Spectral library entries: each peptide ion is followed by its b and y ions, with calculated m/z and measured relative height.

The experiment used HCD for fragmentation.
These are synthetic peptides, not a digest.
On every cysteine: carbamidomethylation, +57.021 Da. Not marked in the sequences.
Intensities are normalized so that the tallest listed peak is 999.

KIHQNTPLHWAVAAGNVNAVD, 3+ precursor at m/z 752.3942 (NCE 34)
134.045 123 y1
233.113 342 y2
242.186 76 b2
379.245 75 b3
535.299 342 b9++
628.338 301 b10++
663.857 529 b11++
713.391 586 b12++
722.394 94 b6
748.910 562 b13++
784.428 426 b14++
812.939 409 b15++
869.960 999 b16++
919.495 196 b17++
932.531 139 b8
976.516 118 b18++
1000.506 172 y11
1069.590 102 b9

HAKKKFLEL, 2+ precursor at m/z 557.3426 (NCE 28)
132.102 50 y1
209.103 491 b2
261.145 52 y2
337.198 43 b3
427.274 330 b7++
488.813 138 y8++
491.795 999 b8++
593.388 38 b5
649.392 62 y5
740.457 82 b6
777.487 121 y6
853.541 181 b7
905.582 345 y7
976.619 246 y8

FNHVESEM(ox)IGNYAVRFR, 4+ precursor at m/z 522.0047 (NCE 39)
175.119 217 y1
239.648 8 y3++
262.119 11 b2
289.182 15 y4++
322.187 80 y2
324.701 29 y5++
357.664 11 b6++
399.178 309 b3
406.232 73 y6++
422.185 12 b7++
463.254 107 y7++
478.288 13 y3
491.764 999 y8++
498.246 126 b4
548.307 527 y9++
577.357 25 y4
621.824 71 y10++
627.289 112 b5
648.394 28 y5
686.346 21 y11++
714.321 56 b6
729.862 7 y12++
811.457 19 y6
843.363 76 b7
982.522 19 y8
990.399 17 b8

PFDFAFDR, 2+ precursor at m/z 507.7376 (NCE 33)
175.119 245 y1
245.128 175 b2
290.146 27 y2
360.155 284 b3
437.214 113 y3
507.224 35 b4
508.251 354 y4
578.261 21 b5
655.320 486 y5
770.347 999 y6
917.415 789 y7

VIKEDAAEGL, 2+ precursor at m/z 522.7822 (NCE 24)
132.102 293 y1
189.123 999 y2
213.160 331 b2
318.166 188 y3
341.255 28 b3
364.203 53 b7++
389.203 76 y4
428.724 156 b8++
457.235 269 b9++
460.240 33 y5
470.297 23 b4
575.267 12 y6
585.324 90 b5
656.361 165 b6
704.310 52 y7
727.398 387 b7
832.405 949 y8
856.441 973 b8
913.463 456 b9
945.489 138 y9

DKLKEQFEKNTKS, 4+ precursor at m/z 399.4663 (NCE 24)
106.050 130 y1
225.121 55 y4++
234.145 42 y2
243.158 12 b4++
244.129 71 b2
289.169 52 y5++
307.679 33 b5++
335.193 99 y3
353.690 23 y6++
357.213 47 b3
371.708 15 b6++
382.877 37 b9+++
413.551 104 y10+++
420.891 50 b10+++
427.224 108 y7++
445.243 151 b7++
449.235 207 y4
451.245 999 y11+++
454.574 32 b11+++
485.308 22 b4
491.254 95 y8++
493.944 83 y12+++
497.272 385 b12+++
509.764 92 b8++
555.775 101 y9++
573.811 138 b9++
577.330 28 y5
619.822 51 y10++
630.833 18 b10++
681.357 23 b11++
1018.520 25 b8

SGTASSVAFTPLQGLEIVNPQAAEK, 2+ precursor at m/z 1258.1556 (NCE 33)
147.113 51 y1
246.108 65 b3
276.155 33 y2
317.146 109 b4
347.193 98 y3
404.178 76 b5
418.230 103 y4
491.210 55 b6
590.278 58 b7
643.341 999 y6
661.315 103 b8
757.384 626 y7
808.384 43 b9
856.452 263 y8
909.431 77 b10
969.536 139 y9
1098.579 144 y10
1211.663 42 y11
1268.684 289 y12
1396.743 49 y13
1509.827 44 y14
1606.880 489 y15
1707.928 118 y16
1854.996 79 y17
1926.033 49 y18

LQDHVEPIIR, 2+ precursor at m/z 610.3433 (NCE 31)
175.119 438 y1
242.150 225 b2
357.177 158 b3
432.259 830 y7++
489.772 679 y8++
494.236 346 b4
498.340 999 y4
553.801 227 y9++
593.304 297 b5
627.382 923 y5
722.347 254 b6
726.451 995 y6
863.510 521 y7
932.484 54 b8
978.537 850 y8
1045.568 44 b9

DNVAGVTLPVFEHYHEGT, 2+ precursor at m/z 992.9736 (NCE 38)
230.077 999 b2
329.146 298 b3
400.183 85 b4
443.188 170 y4
457.204 97 b5
556.273 66 b6
606.252 49 y5
743.311 142 y6
872.353 50 y7
1019.422 63 y8
1215.543 150 y10

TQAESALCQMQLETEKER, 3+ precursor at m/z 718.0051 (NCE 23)
175.119 12 y1
230.114 426 b2
301.151 96 b3
430.193 42 b4
432.257 4 y3
452.740 4 y7++
517.225 13 b5
588.262 6 b6
646.319 7 y10++
662.347 19 y5
701.346 5 b7
726.334 75 y11++
782.877 95 y12++
791.389 12 y6
818.395 95 y13++
861.911 196 y14++
904.473 15 y7
926.432 226 y15++
961.951 999 y16++
1025.980 8 y17++
1032.532 5 y8
1163.573 6 y9
1291.631 6 y10

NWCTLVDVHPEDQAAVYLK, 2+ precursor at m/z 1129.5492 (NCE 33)
147.113 202 y1
260.197 260 y2
301.130 466 b2
423.260 538 y3
461.160 307 b3
522.329 88 y4
562.208 109 b4
593.366 108 y5
675.292 123 b5
792.461 78 y7
889.387 66 b7
979.488 84 y17++
1125.515 245 b9
1133.584 999 y10
1270.643 343 y11
1369.711 79 y12
1484.738 236 y13

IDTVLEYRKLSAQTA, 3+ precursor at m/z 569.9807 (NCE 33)
191.103 393 y2
229.118 732 b2
319.161 92 y3
330.166 172 b3
390.198 12 y4
429.234 110 b4
477.230 38 y5
519.291 92 y9++
542.318 8 b5
559.814 19 b9++
583.812 62 y10++
616.356 8 b10++
640.354 353 y11++
671.361 12 b6
689.888 201 y12++
695.390 13 b12++
718.409 50 y7
740.412 772 y13++
797.925 999 y14++
874.510 39 y8
1037.574 87 y9
1118.620 61 b9
1166.616 93 y10
1279.700 107 y11
1378.769 9 y12